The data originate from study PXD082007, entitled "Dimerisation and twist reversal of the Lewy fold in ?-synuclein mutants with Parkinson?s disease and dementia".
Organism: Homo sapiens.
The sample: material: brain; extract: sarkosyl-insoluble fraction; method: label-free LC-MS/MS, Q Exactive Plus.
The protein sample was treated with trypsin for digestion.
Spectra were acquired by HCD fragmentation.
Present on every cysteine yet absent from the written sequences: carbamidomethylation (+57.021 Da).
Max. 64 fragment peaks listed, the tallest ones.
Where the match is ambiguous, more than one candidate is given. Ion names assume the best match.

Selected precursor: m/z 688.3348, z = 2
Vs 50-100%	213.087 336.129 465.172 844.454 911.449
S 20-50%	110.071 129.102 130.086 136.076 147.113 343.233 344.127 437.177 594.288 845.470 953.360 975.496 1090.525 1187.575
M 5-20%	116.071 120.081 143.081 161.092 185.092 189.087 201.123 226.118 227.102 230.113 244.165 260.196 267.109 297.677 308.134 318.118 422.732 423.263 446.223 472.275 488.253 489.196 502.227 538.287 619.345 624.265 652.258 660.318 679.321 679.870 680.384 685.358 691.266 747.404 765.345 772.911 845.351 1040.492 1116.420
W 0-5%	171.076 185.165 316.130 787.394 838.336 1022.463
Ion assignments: {"120.081": "Imm-F", "129.102": "y1-H2O", "130.086": "y1-NH3", "147.113": "y1", "161.092": "a2", "171.076": "b2-H2O", "189.087": "b2", "343.233": "y3", "344.127": "int. PDM", "422.732": "y7++", "472.275": "y4", "488.253": "y8++", "502.227": "int. PQFE", "594.288": "y10++", "619.345": "y5", "679.321": "precursor-H2O++", "747.404": "y6", "844.454": "y7", "975.496": "y8", "1090.525": "y9", "1187.575": "y10"}
Peptide call: STPDMPQFEPVK
Assignment confidence: 0.90
Modifications: none
Monoisotopic mass: 1374.6490 Da
Bonds covered: 9 of 11
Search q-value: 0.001
Species: Homo sapiens
Neutral mass: 1374.655 Da
Peptide ends: one end was not made by the enzyme
Stretches of unproven order: S1-T2, P10-V11